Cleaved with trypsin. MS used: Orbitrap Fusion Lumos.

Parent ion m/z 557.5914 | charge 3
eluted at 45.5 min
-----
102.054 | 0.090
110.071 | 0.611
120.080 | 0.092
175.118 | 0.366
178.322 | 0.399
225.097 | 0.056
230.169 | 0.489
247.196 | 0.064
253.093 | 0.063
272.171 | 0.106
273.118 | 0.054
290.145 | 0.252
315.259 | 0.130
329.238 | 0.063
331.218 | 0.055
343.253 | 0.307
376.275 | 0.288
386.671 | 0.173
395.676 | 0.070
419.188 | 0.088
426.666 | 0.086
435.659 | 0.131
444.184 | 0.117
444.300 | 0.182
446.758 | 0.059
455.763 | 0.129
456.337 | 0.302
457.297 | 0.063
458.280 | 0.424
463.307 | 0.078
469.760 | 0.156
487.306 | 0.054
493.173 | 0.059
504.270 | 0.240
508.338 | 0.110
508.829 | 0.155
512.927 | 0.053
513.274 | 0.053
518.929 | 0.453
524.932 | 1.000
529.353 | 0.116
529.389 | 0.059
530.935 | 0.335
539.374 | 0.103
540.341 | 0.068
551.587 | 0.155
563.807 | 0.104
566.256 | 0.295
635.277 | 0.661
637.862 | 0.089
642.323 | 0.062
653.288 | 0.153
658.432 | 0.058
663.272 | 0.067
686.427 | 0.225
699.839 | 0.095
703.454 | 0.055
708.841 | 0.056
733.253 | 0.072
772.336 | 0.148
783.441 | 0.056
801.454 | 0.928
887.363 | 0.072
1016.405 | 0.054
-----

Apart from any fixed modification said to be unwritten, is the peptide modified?
Yes, as follows: a TMT 6/10/11-plex tag on the N-terminus and phosphorylation on S7.

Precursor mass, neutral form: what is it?
With 1.00728 as the proton mass, (m/z − 1.00728) × 3 = 1669.752 Da.

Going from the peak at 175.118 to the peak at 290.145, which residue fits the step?
The interval measures 115.027 and matches aspartate (D), residue mass 115.027.

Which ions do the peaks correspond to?
524.932  prec-H3PO4+++
801.454  b5
635.277  y5-H3PO4
110.071  H immonium
230.169  intact tag
175.118  y1
343.253  b1
456.337  b2
566.256  y4
290.145  y2
504.270  b7-H3PO4++
686.427  b4
386.671  y6-H3PO4++
469.760  b6++
551.587  prec-H2O+++
772.336  y6-H3PO4
435.659  y6++
315.259  a1
444.184  y7-H3PO4++
539.374  b3-H2O
699.839  b10-H3PO4++
120.080  F immonium
102.054  E immonium
419.188  y3
887.363  y7-H3PO4
733.253  y5
253.093  int(DH)
642.323  b9-H3PO4++
493.173  y7++
529.389  a3
658.432  a4
783.441  b5-H2O
225.097  int(DH-CO)
1016.405  y8-H3PO4
273.118  y2-NH3

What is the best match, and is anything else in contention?
1. [TMT6plex]-ILTEDHS[Phospho]FEDR: almost certain

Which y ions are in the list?
y1, y2, y3, y4, y5, y6 and y7.